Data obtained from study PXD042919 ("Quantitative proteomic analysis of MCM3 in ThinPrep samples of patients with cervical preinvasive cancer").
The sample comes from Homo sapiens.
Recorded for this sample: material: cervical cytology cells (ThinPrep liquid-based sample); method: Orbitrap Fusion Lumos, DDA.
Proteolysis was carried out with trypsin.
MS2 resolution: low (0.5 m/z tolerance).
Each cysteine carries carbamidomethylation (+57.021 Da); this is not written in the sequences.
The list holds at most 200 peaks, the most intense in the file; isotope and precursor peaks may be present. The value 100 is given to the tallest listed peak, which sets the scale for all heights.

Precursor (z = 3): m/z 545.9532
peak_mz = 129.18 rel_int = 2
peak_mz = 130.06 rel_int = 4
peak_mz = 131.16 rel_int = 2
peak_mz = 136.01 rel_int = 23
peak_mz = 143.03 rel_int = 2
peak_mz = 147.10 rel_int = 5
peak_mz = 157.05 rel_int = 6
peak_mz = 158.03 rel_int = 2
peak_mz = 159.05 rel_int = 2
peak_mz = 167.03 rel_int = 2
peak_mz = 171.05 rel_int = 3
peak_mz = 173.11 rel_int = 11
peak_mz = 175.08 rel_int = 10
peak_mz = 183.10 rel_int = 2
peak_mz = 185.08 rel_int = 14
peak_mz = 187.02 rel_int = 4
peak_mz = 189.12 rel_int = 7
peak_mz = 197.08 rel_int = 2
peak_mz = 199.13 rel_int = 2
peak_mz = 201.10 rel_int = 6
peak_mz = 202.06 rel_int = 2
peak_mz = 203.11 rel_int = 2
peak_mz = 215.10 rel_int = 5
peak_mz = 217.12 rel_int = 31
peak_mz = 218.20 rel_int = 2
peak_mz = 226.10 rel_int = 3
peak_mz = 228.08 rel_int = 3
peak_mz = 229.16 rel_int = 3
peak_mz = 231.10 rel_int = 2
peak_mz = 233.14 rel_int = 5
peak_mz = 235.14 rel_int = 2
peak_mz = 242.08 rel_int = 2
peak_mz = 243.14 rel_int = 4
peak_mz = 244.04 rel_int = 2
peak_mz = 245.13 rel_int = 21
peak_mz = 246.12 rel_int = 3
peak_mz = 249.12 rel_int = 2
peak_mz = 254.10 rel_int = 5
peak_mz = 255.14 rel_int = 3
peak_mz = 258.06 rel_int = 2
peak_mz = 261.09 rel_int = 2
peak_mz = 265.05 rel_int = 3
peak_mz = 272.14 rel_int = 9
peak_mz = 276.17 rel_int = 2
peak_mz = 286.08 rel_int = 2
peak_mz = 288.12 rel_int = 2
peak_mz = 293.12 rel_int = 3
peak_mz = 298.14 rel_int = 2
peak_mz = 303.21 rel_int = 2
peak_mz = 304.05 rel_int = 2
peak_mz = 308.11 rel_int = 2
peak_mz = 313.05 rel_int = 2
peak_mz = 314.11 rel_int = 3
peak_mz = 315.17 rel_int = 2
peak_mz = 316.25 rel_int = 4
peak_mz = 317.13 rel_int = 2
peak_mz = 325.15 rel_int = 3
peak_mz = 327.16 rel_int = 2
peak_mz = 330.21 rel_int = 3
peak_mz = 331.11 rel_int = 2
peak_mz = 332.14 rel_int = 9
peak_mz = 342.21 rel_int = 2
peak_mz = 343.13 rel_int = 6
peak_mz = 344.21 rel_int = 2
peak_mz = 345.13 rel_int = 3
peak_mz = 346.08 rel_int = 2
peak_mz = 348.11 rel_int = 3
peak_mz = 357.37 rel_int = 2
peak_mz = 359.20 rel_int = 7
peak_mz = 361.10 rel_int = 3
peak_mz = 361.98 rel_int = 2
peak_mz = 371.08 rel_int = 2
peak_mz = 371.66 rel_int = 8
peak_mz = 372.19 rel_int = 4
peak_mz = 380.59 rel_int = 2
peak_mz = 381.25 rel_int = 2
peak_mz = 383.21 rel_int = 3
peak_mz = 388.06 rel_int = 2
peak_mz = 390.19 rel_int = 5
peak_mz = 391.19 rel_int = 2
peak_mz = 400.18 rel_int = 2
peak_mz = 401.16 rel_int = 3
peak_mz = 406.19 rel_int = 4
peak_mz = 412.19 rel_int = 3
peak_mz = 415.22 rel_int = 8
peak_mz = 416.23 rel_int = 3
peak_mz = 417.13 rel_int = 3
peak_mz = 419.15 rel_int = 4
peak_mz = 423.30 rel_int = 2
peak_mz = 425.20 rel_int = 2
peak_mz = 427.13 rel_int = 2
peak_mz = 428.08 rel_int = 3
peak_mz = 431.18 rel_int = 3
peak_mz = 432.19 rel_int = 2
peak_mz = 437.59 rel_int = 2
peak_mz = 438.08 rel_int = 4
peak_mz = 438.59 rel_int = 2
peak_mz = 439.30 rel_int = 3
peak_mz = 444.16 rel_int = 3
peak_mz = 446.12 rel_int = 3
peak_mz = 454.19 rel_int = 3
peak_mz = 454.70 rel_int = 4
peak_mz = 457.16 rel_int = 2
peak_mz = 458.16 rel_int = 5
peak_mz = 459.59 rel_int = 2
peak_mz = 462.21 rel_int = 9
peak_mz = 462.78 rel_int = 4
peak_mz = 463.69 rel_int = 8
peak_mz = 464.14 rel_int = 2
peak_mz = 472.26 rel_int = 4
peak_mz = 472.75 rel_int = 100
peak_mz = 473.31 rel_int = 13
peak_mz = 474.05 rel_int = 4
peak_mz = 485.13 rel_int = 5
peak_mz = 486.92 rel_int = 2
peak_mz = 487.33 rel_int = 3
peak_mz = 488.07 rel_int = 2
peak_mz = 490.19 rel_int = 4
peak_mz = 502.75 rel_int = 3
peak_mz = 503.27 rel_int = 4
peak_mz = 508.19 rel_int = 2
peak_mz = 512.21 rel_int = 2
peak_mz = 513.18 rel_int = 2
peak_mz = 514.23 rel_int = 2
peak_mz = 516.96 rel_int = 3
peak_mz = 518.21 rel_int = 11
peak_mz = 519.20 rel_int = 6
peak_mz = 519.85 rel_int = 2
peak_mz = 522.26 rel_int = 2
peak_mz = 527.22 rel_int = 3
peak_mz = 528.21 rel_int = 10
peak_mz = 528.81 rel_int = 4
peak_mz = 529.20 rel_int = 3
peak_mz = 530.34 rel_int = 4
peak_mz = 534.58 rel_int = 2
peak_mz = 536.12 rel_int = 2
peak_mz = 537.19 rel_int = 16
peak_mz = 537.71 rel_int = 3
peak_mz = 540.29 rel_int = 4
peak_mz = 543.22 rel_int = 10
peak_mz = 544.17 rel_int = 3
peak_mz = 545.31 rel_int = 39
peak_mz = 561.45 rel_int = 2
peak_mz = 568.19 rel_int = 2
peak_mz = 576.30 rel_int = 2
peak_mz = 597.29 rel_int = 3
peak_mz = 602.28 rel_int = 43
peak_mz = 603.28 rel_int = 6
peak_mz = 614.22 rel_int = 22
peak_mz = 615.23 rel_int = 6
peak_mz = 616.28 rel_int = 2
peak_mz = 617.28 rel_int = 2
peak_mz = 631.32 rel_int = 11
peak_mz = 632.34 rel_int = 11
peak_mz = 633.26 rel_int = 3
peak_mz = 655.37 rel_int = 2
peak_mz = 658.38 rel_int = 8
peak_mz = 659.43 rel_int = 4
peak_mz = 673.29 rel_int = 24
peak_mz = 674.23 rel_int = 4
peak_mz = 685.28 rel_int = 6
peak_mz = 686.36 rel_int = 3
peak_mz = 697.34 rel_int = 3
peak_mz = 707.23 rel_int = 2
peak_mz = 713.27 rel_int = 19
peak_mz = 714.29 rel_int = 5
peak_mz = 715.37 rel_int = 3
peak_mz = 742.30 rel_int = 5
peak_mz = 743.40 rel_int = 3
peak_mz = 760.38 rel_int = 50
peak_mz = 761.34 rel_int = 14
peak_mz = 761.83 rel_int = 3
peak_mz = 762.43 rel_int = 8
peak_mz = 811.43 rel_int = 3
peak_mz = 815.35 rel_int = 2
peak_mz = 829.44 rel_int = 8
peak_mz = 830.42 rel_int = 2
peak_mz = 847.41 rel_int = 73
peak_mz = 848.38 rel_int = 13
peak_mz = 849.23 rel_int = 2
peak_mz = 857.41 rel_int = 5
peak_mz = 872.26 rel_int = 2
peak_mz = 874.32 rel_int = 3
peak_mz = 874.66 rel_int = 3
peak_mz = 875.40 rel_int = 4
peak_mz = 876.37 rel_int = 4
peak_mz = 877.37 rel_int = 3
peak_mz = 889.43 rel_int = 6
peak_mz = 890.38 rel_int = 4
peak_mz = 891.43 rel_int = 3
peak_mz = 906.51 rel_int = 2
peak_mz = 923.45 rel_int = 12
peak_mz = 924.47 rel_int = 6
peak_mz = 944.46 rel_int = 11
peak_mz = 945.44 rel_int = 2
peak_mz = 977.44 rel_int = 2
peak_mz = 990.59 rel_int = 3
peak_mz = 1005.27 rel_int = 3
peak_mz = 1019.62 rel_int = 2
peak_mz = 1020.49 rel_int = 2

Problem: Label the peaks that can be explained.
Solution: 175.08: y1, 390.19: y3, 518.21: y4, 631.32: y5, 760.38: y6, 923.45: y7, 462.21: y7++, 228.08: b2, 543.22: b5, 272.14: b5++, 614.22: b6, 713.27: b7, 876.37: b8, 658.38: b12-H2O++, 136.01: imm Y, 544.17: b5 iso1, 615.23: b6 iso1, 714.29: b7 iso1, 761.34: y6 iso1, 877.37: b8 iso1, 924.47: y7 iso1

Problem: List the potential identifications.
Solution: {"RAAEDAVYELQSKR": "99%"}

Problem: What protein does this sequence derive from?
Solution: Envoplakin (EVPL, Q92817), residues 1345 to 1358.

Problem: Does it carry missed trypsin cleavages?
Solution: 2; cleavage was missed after R1 and K13.